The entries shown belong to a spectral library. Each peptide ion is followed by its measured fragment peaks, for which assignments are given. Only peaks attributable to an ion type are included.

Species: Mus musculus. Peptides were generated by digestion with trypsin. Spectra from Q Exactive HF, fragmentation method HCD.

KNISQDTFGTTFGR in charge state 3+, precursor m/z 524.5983
101.071 → 12 [imm. Q]
112.087 → 10 [imm. R-NH3]
120.081 → 100 [imm. F]
158.092 → 11 [y1-NH3]
175.118 → 21 [y1]
226.118 → 17 [b2-NH3]
232.140 → 11 [y2]
356.229 → 5 [b3]
379.208 → 10 [y3]
480.254 → 9 [y4]
620.315 → 11 [y6-H2O]
638.323 → 29 [y6]
686.345 → 7 [b6]
785.388 → 8 [y7]
787.394 → 7 [b7]
ID confidence: firm, 99%